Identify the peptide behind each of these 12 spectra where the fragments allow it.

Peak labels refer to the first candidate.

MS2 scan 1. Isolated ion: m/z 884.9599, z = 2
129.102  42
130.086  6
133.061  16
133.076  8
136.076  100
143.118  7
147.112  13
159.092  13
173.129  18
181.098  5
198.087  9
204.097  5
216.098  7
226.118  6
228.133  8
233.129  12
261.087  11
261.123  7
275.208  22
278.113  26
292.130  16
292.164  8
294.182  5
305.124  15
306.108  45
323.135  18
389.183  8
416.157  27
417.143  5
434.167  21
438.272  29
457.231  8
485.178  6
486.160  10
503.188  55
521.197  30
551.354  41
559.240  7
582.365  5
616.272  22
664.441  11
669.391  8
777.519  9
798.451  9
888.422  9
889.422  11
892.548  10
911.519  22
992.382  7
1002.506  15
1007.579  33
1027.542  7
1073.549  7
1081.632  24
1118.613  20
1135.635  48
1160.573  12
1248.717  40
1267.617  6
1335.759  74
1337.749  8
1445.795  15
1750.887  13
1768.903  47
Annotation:
129.102	y1-H2O
130.086	y1-NH3
136.076	Imm-Y
147.112	y1
198.087	int. QS-H2O
216.098	int. QS
275.208	y2
278.113	a2
292.130	int. YQ
292.164	int. YK
306.108	b2
416.157	b3-H2O
417.143	b3-NH3
434.167	b3
438.272	y3
457.231	int. DDLI
503.188	b4-H2O
521.197	b4
551.354	y4
616.272	b5-H2O
664.441	y5
777.519	y6
892.548	y7
992.382	b8
1007.579	y8
1118.613	y9-NH3
1135.635	y9
1248.717	y10
1335.759	y11
1445.795	y12-H2O
1768.903	parent
Sequences that fit:
1) [Formyl]-NYQSLQDDLILYKK: 0.85

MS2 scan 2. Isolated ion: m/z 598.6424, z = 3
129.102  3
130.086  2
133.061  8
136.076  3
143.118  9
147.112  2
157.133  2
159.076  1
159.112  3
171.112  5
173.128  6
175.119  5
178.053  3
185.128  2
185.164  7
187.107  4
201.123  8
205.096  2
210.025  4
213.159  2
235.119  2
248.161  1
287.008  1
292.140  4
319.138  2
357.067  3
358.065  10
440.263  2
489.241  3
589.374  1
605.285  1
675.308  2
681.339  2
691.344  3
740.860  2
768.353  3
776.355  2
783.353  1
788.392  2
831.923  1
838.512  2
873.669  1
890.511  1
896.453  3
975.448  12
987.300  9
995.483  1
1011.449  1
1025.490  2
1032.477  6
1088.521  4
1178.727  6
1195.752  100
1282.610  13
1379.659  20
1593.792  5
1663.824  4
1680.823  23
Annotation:
173.128	a2
175.119	y1
201.123	b2
489.241	y4
675.308	y6
740.860	y14^2
776.355	y7
788.392	y15-H2O^2
975.448	y10
1088.521	y11
1282.610	y12
1379.659	y13
1593.792	y15
1680.823	y16
Sequences that fit:
1) ISLTPH[Carbamidomethyl]IGAATGEAQDR: 0.60
2) ISLTPHIGAATGE[Carbamidomethyl]AQDR: 0.05

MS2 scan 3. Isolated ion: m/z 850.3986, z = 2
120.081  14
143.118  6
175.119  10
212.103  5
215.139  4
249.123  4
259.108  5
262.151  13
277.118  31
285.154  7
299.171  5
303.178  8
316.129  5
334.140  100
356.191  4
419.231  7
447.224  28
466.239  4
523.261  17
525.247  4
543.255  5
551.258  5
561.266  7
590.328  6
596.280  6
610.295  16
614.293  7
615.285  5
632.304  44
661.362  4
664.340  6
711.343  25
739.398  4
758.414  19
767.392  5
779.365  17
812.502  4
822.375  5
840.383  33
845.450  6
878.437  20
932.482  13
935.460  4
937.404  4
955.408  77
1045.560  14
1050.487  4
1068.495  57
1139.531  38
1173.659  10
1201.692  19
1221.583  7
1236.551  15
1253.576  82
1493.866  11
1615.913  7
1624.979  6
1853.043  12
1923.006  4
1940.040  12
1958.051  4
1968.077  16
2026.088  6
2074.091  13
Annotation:
120.081	Imm-F
175.119	y1
249.123	a2
259.108	b2-H2O
277.118	b2
285.154	int. GIN
299.171	int. INA
303.178	y2
316.129	b3-H2O
334.140	b3
356.191	int. GINA
419.231	a4
447.224	b4
466.239	y3
523.261	y4
543.255	b5-H2O
561.266	b5
610.295	y5
614.293	b6-H2O
632.304	b6
711.343	y6
822.375	y7-H2O
840.383	y7
937.404	y8-H2O
955.408	y8
1050.487	y9-H2O
1068.495	y9
1139.531	y10
1236.551	y11-NH3
1253.576	y11
Sequences that fit:
1) [Formyl]-TFGINALDETSGYQR: 0.85

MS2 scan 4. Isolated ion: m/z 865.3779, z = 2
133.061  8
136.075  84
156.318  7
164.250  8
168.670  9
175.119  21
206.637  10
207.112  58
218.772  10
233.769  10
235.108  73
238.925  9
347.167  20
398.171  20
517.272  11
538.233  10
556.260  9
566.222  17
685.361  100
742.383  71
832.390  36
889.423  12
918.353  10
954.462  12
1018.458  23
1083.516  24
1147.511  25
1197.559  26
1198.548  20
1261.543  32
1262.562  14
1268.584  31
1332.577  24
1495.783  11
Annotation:
136.075	Imm-Y
175.119	y1
207.112	a2
235.108	b2
347.167	y3
398.171	b3
517.272	y5
566.222	b5-NH3
685.361	y7
832.390	y8
954.462	y9-CH4SO
1018.458	y9
1147.511	y10
1261.543	y11
1268.584	y12-CH4SO
1332.577	y12
Sequences that fit:
1) AYYANEE[Carbamidomethyl]M[Oxidation]PAGLGDR: 0.60
2) AYYANEEM[Oxidation]PAGLGD[Carbamidomethyl]R: 0.10

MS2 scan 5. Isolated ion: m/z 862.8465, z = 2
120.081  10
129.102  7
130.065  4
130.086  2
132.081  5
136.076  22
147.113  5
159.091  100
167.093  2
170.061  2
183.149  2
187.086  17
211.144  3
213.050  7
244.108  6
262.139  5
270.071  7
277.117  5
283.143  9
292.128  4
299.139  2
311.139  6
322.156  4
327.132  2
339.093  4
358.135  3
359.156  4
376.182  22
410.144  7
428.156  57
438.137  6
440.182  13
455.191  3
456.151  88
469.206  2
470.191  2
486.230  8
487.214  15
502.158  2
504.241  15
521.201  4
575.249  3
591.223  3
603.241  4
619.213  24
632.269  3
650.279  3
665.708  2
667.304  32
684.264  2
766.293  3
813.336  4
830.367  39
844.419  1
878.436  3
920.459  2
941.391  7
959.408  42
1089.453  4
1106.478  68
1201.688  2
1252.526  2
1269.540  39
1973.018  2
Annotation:
120.081	Imm-F
129.102	y1-H2O
130.086	y1-NH3
136.076	Imm-Y
147.113	y1
159.091	Imm-W
213.050	b2
244.108	int. GW
262.139	y2
270.071	b3
277.117	int. FE
283.143	int. YF-CO
292.128	int. YQ
299.139	int. YY-CO
311.139	int. YF
327.132	int. YY
358.135	int. QND
359.156	y3-NH3
376.182	y3
428.156	a4
438.137	b4-H2O
440.182	int. YFE
455.191	int. YYQ
456.151	b4
486.230	y4-H2O
487.214	y4-NH3
504.241	y4
521.201	int. YQND
591.223	a5
603.241	int. YFEY
619.213	b5
650.279	y5-NH3
667.304	y5
813.336	y6-NH3
830.367	y6
941.391	y7-H2O
959.408	y7
1089.453	y8-NH3
1106.478	y8
1269.540	y9
Sequences that fit:
1) DN[Ammonia-loss]GWYFEYYQNDK: 0.70

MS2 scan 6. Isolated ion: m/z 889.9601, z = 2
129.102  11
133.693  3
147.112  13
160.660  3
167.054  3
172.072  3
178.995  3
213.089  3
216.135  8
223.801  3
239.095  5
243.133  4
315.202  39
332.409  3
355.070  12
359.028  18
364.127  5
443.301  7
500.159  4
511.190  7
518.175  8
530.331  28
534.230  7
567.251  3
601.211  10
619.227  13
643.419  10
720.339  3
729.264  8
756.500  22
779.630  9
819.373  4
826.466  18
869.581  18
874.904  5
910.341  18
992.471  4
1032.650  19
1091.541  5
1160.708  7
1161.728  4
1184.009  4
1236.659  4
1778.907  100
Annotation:
129.102	y1-H2O
147.112	y1
213.089	b2-H2O
216.135	int. SK
315.202	y3
443.301	y4
500.159	b5-H2O
518.175	b5
530.331	y5
601.211	b6-H2O
619.227	b6
643.419	y6
729.264	b7-H2O
756.500	y7
869.581	y8
910.341	b8
1032.650	y9
1160.708	y10
Sequences that fit:
1) [Formyl]-TTDDGTQYLLISKPAK: 0.85

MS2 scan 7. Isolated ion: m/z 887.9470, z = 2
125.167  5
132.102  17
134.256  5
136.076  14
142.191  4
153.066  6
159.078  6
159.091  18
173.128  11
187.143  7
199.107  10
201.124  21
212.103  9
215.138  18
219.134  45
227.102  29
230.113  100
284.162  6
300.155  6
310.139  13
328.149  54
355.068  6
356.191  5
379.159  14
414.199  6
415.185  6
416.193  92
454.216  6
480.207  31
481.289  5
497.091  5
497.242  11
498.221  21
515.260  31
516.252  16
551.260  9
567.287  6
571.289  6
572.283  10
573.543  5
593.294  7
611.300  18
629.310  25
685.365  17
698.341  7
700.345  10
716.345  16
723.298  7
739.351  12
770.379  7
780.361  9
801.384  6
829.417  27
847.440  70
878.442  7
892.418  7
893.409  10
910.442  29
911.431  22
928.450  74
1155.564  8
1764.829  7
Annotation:
132.102	y1
159.091	Imm-W
187.143	int. TL-CO
199.107	int. PE-CO
201.124	y2-H2O
212.103	b2-H2O
215.138	int. TL
219.134	y2
227.102	int. PE
230.113	b2
310.139	int. PET-H2O
328.149	int. PET
416.193	b3
515.260	b4
572.283	b5
629.310	int. PETSTL
685.365	b6
847.440	y8
910.442	b9-H2O
911.431	b9-NH3
928.450	b9
Sequences that fit:
1) TQWVGLDGAPETSTLSL: 0.99

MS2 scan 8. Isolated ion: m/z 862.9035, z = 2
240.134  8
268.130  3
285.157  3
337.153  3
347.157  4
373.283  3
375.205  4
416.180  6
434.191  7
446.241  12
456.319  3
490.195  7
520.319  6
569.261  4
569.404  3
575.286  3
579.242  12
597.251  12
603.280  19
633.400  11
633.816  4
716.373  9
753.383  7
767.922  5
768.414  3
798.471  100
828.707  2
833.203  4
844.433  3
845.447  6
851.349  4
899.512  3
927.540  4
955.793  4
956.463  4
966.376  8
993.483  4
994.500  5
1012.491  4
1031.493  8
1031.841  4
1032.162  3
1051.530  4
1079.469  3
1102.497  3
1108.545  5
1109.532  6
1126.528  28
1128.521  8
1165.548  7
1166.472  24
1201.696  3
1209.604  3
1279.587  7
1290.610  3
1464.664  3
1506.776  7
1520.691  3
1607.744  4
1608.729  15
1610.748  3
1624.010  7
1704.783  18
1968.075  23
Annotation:
268.130	b3-NH3
285.157	b3
851.349	y8
1290.610	b13-NH3
1610.748	y15
Sequences that fit:
1) NVAFTDILSDGSSENK[Formyl]: 0.25

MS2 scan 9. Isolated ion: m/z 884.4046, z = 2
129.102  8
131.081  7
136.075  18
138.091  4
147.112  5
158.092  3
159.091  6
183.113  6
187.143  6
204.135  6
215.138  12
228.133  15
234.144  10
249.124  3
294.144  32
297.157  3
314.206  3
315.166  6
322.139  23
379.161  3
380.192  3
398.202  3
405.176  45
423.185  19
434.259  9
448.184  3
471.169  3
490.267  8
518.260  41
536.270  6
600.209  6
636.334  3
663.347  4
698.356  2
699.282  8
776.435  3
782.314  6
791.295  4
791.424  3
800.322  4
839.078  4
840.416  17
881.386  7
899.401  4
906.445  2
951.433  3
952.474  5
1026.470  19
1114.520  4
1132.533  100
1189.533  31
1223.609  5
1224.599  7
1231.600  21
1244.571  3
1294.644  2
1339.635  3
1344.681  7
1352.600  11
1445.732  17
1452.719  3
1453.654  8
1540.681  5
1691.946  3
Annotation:
129.102	y1-H2O
136.075	Imm-Y
147.112	y1
228.133	b2
234.144	y2
297.157	b3-H2O
315.166	b3
322.139	int. FSS
398.202	b4-H2O
434.259	y4
840.416	y8
1026.470	y9
1189.533	y10
1352.600	y11
1453.654	y12
1540.681	y13
Sequences that fit:
1) INSTYYE[Carbamidomethyl]GDFSSLSK: 0.70

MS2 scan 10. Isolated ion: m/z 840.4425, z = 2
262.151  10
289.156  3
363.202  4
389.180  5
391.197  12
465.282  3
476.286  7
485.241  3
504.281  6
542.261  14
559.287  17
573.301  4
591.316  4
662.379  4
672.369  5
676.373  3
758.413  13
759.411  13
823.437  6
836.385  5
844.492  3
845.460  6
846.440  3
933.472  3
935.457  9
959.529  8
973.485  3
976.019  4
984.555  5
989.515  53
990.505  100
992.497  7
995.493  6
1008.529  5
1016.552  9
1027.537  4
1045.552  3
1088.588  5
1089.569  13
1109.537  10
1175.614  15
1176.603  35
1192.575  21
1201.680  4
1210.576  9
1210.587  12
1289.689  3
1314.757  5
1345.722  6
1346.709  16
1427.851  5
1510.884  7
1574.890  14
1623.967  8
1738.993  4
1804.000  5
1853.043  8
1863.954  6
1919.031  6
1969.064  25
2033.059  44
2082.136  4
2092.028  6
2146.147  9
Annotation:
363.202	a4
391.197	b4
476.286	a5
504.281	b5
573.301	b6-H2O
591.316	b6
672.369	b7-H2O
973.485	y8-NH3
990.505	y8
1089.569	y9
1176.603	y10
1289.689	y11
1346.709	y12
Sequences that fit:
1) GYIGLSVPN[Deamidated]FIQTNR: 0.45
2) GYIGLSVPNFIQTN[Deamidated]R: 0.20
3) GYIGLSVPNFIQ[Deamidated]TNR: 0.15

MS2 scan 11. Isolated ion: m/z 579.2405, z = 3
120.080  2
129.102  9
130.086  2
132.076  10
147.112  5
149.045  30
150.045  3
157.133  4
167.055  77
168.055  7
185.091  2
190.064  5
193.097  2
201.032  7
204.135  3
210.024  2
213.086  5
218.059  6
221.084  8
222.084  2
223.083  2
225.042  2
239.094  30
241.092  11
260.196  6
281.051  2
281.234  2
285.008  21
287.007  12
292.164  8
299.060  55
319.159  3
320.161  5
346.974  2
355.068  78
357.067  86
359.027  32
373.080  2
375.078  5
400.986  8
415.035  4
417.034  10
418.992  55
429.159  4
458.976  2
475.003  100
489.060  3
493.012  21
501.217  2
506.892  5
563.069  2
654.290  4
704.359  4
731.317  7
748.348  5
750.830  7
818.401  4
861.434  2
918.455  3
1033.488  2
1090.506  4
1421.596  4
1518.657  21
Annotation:
129.102	y1-H2O
130.086	y1-NH3
147.112	y1
190.064	a2
218.059	b2
319.159	y2
506.892	y14^3
731.317	y6-NH3
748.348	y6
750.830	y14-H2O^2
861.434	y7
918.455	y8
1033.488	y9
1090.506	y10
1421.596	y13
1518.657	y14
Sequences that fit:
1) GC[Carbamidomethyl]PDTDGDGIADKDD[Carbamidomethyl]K: 0.30

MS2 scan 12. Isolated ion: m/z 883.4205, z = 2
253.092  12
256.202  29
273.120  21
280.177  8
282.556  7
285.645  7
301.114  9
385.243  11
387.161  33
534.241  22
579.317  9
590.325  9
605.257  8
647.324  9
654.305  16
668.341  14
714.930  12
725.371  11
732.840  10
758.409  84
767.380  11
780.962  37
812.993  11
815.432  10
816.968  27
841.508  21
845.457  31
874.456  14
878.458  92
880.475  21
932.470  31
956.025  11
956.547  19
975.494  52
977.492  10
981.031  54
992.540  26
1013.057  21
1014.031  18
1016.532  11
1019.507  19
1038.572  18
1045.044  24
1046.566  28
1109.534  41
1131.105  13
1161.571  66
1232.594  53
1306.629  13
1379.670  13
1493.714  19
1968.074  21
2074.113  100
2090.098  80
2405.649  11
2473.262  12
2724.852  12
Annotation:
273.120	b2
387.161	b3
534.241	b4
605.257	b5
975.494	y8
1161.571	y9
1232.594	b10
1379.670	y11
1493.714	y12
Sequences that fit:
1) [Carbamidomethyl]-TNNFAWDINVNWSK: 0.35

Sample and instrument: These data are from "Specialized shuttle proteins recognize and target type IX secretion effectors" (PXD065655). Taxon: Flavobacterium johnsoniae. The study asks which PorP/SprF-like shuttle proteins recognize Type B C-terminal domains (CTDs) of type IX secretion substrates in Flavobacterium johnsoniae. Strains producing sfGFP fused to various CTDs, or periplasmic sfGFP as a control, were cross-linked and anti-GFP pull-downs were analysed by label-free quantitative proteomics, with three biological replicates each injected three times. The sample was digested using trypsin. Which instrument? Q Exactive Plus. Fragment peaks have been charge-reduced to 1+ wherever their charge could be determined.